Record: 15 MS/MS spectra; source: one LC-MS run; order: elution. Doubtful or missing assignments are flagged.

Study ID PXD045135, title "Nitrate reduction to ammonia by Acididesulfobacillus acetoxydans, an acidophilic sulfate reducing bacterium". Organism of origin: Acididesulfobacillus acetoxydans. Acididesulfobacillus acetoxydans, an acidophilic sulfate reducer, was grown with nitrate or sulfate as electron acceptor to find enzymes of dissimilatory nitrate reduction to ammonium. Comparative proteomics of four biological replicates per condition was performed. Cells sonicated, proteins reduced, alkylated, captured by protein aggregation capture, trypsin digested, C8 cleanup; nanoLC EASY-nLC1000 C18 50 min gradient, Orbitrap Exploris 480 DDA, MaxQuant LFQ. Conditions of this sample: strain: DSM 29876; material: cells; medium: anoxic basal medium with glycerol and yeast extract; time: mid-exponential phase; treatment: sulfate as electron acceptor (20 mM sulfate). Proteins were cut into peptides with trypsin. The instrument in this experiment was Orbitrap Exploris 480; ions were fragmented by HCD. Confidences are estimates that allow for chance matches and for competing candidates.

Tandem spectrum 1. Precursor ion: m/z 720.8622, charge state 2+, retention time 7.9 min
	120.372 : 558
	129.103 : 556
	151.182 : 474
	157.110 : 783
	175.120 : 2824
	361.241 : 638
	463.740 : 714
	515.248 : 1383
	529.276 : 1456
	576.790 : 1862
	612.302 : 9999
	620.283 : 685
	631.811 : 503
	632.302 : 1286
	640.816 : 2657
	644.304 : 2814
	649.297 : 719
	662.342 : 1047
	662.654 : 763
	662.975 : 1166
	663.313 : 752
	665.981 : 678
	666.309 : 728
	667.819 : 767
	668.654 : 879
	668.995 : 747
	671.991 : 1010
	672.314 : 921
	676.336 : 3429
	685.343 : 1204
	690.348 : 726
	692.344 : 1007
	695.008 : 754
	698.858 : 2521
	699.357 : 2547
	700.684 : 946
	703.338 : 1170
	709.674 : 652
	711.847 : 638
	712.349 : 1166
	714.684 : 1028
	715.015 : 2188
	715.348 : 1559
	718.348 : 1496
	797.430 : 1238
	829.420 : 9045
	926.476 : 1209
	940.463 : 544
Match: unknown

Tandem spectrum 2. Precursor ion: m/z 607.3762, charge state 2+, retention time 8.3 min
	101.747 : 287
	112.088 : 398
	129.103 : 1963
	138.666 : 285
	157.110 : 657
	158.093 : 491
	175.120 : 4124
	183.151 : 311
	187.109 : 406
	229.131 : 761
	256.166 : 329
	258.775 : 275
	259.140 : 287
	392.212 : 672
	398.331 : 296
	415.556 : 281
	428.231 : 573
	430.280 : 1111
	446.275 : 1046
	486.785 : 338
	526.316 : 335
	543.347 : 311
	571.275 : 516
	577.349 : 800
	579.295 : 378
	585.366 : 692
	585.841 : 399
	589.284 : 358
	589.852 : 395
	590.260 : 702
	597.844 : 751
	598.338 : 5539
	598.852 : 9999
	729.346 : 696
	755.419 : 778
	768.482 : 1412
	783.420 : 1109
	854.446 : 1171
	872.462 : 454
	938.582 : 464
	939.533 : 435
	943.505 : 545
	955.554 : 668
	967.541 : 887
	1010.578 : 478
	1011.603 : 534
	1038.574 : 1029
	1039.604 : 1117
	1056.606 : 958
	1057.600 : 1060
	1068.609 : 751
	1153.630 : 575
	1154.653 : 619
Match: KLLRQEGITR
Certainty: likely
Ions assigned: 112.088 -> R-NH3 immonium, 157.110 -> y1-H2O, 158.093 -> y1-NH3, 175.120 -> y1, 259.140 -> y2-NH3, 446.275 -> y4, 486.785 -> y8 2+, 768.482 -> b6, 938.582 -> b8

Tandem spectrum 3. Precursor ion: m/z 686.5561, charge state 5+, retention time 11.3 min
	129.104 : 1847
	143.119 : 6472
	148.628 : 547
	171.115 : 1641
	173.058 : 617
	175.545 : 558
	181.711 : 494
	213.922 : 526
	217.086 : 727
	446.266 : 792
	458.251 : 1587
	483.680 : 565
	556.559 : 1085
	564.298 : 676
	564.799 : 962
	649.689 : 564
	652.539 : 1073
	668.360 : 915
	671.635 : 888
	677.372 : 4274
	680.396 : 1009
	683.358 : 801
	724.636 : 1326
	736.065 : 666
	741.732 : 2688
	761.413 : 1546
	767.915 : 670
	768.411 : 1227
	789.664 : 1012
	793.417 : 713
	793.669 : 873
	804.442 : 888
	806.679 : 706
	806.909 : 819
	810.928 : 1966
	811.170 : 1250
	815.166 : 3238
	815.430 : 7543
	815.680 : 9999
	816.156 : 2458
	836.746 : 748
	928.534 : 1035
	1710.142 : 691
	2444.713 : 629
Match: unassigned

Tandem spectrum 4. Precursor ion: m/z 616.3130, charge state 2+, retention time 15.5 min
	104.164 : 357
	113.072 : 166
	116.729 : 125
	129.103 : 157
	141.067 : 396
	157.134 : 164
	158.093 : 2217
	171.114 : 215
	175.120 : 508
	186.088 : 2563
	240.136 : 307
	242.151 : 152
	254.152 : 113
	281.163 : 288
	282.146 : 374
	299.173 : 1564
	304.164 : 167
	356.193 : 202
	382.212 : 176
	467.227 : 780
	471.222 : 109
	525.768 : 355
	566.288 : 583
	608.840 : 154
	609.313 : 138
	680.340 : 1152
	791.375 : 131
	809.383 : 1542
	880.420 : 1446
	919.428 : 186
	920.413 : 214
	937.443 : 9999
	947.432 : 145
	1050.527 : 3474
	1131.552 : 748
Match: VVSGM[Oxidation]KFYER
Certainty: long shot
Ions assigned: 158.093 -> y1-NH3, 175.120 -> y1, 304.164 -> y2, 467.227 -> y3

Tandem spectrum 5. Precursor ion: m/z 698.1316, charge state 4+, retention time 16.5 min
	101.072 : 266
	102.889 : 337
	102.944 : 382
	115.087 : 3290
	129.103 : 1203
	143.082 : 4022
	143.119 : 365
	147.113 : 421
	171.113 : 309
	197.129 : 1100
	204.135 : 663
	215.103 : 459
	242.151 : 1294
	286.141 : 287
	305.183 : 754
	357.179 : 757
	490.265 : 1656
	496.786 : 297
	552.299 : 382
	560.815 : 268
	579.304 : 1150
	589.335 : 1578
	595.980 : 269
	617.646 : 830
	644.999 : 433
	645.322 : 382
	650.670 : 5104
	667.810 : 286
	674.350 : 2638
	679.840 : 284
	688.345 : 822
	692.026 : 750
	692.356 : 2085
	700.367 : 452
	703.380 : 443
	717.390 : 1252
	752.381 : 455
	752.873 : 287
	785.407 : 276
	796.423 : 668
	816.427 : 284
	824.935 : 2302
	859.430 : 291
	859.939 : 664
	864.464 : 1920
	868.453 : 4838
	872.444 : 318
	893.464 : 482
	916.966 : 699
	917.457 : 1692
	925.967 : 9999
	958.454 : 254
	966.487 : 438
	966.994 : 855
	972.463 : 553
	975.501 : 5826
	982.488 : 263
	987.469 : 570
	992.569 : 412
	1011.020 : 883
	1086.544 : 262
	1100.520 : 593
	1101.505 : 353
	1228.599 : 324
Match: no confident match
Some peaks fit a peptide that may have been co-isolated: AAVDSGWREQKFQVGQTGK, 3+, precursor 698.03. Ions: 143.082 -> b2, 147.113 -> y1, 204.135 -> y2, 242.151 -> b3, 305.183 -> y3, 357.179 -> b4, 490.265 -> y5, 717.390 -> y7, 864.464 -> y8, 1100.520 -> b10, 1228.599 -> b11

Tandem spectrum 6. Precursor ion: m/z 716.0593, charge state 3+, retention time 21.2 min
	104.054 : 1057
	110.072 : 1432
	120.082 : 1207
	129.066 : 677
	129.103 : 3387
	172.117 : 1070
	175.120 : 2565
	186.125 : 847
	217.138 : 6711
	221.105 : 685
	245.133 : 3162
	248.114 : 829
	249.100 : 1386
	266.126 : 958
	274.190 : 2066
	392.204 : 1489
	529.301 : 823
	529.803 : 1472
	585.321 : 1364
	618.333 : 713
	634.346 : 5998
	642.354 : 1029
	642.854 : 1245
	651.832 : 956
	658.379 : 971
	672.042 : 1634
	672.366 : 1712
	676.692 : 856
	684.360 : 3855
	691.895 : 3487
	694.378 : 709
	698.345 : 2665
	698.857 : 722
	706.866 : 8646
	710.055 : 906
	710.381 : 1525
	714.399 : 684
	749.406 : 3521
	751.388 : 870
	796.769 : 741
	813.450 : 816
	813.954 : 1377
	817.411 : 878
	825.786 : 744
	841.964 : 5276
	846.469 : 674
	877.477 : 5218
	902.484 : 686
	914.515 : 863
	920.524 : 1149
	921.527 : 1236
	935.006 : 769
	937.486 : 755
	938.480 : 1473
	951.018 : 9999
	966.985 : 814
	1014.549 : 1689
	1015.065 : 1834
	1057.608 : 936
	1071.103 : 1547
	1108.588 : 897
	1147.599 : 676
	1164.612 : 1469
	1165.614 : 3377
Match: none found

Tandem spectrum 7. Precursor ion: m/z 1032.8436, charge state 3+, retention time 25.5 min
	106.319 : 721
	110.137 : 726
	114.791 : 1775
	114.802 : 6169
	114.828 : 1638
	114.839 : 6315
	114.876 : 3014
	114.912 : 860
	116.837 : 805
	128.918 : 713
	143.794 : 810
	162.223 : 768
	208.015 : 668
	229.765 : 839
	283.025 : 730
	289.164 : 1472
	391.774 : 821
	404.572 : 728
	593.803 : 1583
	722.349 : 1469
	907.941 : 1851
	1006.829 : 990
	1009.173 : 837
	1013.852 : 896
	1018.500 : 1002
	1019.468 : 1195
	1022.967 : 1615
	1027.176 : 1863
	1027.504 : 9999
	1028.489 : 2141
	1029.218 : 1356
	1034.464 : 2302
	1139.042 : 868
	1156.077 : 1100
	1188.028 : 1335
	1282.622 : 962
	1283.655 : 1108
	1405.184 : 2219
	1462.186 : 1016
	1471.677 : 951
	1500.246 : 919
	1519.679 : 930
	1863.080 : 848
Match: RINAVLQEENDELEQENRELQQENR
Certainty: toss-up
Ions assigned: 289.164 -> y2, 593.803 -> y9 2+, 722.349 -> y11 2+, 907.941 -> y14 2+, 1027.176 -> precursor-NH3 3+, 1462.186 -> y24-NH3 2+

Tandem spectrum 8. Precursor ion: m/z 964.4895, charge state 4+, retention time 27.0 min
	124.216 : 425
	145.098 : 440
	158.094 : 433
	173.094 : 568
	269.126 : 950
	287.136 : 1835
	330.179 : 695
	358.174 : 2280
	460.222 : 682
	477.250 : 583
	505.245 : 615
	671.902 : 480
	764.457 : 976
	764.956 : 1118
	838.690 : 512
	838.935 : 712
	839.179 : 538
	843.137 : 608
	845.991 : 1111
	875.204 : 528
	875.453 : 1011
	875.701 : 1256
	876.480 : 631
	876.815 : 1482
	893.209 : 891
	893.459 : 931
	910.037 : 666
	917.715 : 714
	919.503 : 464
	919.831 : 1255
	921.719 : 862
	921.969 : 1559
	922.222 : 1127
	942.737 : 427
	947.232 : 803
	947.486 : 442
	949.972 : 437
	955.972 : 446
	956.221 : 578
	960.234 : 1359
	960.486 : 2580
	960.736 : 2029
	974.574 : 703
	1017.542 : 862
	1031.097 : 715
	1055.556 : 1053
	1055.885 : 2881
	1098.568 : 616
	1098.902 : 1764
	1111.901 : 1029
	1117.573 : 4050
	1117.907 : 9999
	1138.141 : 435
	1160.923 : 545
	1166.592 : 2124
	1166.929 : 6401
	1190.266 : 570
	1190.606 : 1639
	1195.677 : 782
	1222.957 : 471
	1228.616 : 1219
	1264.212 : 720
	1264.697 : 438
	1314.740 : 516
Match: ATNAFGENYMETHNDVLEKYGK[Acetyl]YGLAKPTPANLR
Certainty: long shot
Close rivals: ATNAFGENYMETHNDVLEKYGKYGLAK[Acetyl]PTPANLR (long shot)
The doubt is over which residue is modified.
Ions assigned (top candidate): 145.098 -> a2, 158.094 -> y1-NH3, 173.094 -> b2, 269.126 -> b3-H2O, 287.136 -> b3, 330.179 -> a4, 358.174 -> b4, 477.250 -> a5, 505.245 -> b5, 764.457 -> y14 2+, 764.956 -> y14 2+ 13C, 845.991 -> y15 2+, 876.480 -> y23 3+, 876.815 -> y23 3+ 13C, 910.037 -> y16 2+, 919.503 -> y24 3+, 919.831 -> y24 3+ 13C, 960.234 -> precursor-NH3 4+, 960.486 -> precursor-NH3 4+ 13C, 960.736 -> precursor-NH3 4+ 13C2, 1017.542 -> y26 3+, 1031.097 -> y18 2+, 1055.556 -> y27 3+, 1055.885 -> y27 3+ 13C, 1098.568 -> y28 3+, 1098.902 -> y28 3+ 13C, 1117.573 -> y29 3+, 1117.907 -> y29 3+ 13C, 1138.141 -> y20 2+, 1166.592 -> y30 3+, 1166.929 -> y30 3+ 13C, 1190.266 -> y31 3+, 1190.606 -> y31 3+ 13C

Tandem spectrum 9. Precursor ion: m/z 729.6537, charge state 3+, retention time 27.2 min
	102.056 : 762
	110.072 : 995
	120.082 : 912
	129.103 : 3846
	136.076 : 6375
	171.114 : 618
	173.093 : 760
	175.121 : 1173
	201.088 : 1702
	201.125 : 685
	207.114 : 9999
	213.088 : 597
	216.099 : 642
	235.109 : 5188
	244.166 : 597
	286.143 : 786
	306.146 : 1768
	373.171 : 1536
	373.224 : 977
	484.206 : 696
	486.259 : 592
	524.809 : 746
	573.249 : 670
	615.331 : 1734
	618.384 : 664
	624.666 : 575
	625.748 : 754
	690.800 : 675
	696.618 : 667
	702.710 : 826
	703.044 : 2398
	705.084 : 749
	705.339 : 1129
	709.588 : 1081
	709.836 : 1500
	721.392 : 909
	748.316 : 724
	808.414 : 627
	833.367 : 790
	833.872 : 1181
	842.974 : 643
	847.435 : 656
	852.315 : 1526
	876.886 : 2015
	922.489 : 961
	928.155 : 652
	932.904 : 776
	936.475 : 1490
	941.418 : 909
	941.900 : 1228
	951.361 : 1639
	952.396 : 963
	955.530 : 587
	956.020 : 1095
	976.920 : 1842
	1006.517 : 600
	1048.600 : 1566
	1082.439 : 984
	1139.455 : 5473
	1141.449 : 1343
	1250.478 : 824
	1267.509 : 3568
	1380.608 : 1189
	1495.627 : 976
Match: none found

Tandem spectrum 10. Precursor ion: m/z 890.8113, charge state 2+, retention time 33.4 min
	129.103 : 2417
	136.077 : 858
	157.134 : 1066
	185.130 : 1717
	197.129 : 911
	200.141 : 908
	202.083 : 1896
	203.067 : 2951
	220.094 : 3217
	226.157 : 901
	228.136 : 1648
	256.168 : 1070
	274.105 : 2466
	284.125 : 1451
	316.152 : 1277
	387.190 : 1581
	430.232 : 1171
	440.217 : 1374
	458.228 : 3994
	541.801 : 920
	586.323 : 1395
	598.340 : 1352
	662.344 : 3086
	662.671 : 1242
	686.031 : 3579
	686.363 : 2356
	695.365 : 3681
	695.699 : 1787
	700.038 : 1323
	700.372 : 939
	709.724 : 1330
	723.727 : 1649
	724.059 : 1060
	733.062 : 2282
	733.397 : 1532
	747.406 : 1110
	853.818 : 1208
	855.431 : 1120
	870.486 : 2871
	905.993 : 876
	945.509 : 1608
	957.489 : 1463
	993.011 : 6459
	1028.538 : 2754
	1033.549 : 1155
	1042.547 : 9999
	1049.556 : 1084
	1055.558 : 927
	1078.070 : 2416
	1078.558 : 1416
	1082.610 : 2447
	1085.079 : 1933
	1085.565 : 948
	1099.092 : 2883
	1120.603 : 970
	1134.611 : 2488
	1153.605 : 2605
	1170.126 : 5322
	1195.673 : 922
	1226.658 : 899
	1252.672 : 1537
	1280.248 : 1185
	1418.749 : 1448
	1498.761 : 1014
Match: not identified
Some peaks fit a peptide that may have been co-isolated: TGDLAKPGDKVLGTKEMGDAVLAALNS, 3+, precursor 891.14. Ions: 220.094 -> y2, 274.105 -> b3, 387.190 -> b4, 458.228 -> b5, 586.323 -> b6, 1195.673 -> b12

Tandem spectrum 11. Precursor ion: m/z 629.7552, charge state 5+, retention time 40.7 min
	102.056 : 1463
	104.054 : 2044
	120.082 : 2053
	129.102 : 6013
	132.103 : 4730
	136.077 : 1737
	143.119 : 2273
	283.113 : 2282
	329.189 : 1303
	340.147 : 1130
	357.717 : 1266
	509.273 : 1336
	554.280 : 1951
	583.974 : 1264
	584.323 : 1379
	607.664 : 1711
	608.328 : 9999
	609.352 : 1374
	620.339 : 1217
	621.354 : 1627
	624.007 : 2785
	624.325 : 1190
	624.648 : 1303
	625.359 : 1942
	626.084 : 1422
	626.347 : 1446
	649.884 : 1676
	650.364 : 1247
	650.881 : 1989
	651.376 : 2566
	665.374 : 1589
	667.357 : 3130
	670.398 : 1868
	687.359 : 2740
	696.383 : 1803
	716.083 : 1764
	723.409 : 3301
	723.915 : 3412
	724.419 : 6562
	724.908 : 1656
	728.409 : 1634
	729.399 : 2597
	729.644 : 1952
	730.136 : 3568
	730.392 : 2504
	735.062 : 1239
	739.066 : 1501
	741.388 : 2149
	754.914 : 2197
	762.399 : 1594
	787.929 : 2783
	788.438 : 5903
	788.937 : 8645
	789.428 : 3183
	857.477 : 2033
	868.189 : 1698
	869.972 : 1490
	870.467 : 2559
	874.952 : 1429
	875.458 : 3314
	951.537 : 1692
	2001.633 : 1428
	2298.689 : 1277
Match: no confident match

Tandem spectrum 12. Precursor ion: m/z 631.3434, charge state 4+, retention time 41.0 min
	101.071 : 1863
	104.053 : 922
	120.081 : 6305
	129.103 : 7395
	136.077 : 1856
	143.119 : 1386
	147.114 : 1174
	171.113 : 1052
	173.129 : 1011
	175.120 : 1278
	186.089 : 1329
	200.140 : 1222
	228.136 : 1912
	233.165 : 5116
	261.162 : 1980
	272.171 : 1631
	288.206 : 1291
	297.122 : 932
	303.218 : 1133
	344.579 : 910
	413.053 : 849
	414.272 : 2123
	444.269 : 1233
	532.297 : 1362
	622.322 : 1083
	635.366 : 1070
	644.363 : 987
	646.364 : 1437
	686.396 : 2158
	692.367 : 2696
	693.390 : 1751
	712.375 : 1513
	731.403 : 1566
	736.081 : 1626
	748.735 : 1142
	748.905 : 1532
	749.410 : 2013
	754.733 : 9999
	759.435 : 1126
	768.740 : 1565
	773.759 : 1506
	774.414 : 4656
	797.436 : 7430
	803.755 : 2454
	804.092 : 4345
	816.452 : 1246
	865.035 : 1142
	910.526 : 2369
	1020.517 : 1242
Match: LFGGDDSAKFVNGVLDKLVEDRK
Certainty: very likely
Mods: none; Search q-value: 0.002; From protein: Transcription antitermination protein NusB (nusB, A0A8S0XYC6)
Ions assigned: 120.081 -> F immonium, 129.103 -> y1-H2O, 147.114 -> y1, 233.165 -> a2, 261.162 -> b2, 303.218 -> y2, 444.269 -> y7 2+, 646.364 -> y5, 693.390 -> y12 2+, 754.733 -> y21 3+, 759.435 -> y6, 803.755 -> y22 3+, 804.092 -> y22 3+ 13C, 816.452 -> y14 2+
Apparently also in the isolation window: GAVANLVEKVFQENIIM[Oxidation]VHPAVK, 4+, precursor 631.36. Ions: 228.136 -> b3, 414.272 -> y4, 797.436 -> y7, 910.526 -> y8

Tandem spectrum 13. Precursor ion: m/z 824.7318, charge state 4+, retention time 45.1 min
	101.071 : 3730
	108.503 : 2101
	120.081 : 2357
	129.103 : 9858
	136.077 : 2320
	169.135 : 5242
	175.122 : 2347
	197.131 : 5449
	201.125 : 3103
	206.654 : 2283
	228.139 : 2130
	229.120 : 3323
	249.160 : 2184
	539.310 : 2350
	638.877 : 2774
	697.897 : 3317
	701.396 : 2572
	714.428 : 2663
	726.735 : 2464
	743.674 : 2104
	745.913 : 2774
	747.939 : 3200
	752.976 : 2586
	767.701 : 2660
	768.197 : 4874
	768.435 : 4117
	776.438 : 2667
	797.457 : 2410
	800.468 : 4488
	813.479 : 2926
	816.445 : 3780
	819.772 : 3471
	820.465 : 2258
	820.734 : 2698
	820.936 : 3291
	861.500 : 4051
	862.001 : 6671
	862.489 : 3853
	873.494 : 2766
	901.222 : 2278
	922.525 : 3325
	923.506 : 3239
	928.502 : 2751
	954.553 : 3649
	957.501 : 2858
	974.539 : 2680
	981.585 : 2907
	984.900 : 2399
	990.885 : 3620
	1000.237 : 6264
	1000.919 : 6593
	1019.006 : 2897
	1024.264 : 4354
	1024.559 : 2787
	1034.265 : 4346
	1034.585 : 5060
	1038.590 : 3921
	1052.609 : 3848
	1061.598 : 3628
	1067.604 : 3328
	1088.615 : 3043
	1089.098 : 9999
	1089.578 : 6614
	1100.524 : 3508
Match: no confident match

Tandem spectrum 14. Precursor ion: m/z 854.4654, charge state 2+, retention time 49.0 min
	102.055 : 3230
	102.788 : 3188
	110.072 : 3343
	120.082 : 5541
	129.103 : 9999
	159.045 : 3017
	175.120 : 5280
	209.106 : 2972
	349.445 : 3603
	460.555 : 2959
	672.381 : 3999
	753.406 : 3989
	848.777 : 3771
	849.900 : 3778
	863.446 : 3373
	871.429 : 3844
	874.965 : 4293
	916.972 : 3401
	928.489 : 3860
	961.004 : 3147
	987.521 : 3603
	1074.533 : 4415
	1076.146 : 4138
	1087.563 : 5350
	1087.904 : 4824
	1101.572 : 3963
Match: unknown

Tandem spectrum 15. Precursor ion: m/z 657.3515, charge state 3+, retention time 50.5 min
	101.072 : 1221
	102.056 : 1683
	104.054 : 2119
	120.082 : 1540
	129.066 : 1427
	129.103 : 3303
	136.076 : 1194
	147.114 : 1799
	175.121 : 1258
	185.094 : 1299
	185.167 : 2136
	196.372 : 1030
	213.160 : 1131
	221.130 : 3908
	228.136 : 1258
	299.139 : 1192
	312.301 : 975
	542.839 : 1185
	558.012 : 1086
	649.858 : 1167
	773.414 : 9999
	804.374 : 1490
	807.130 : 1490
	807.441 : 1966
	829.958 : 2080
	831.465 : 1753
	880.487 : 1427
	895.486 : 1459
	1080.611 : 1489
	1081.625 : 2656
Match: none found